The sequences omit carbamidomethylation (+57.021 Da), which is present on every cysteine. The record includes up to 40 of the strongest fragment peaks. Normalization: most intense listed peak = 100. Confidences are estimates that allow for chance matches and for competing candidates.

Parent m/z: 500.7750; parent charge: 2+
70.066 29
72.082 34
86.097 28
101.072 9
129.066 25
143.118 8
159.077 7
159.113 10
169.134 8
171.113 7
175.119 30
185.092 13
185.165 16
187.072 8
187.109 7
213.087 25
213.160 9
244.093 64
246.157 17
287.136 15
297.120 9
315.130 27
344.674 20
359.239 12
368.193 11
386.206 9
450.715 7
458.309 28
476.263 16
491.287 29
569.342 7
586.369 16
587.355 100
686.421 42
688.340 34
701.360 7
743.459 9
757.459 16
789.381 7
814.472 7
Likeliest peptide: AGDAVEVLAR
Reliability: 99%
Competing matches: none close
Chemical formula: C42H73N13O15
Monoisotopic mass: 999.5349 Da
Source protein: Pyridoxal 5'-phosphate synthase subunit PdxT (pdxT, Q0RNV0)
Protein positions: 147-156
Residues whose order the peaks leave open: A1-G2
Peak identities: Imm-V = 72.08, Imm-L/I = 86.10, a2 = 101.07, b2 = 129.07, internal AV-28 = 143.12, internal DA-28 = 159.08, internal AV = 171.11, y1 = 175.12, internal VL-28 = 185.17, internal DA = 187.07, internal VL = 213.16, b3 = 244.09, y2 = 246.16, a4 = 287.14, b4-18 = 297.12, b4 = 315.13, y3 = 359.24, y4 = 458.31, y5-18 = 569.34, y5 = 587.36, y6 = 686.42, y7 = 757.46

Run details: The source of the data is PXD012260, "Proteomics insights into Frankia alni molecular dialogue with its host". Organism: Frankia alni ACN14a. Sample conditions: strain: ACN14a. The digestion used trypsin. The instrument was Q Exactive.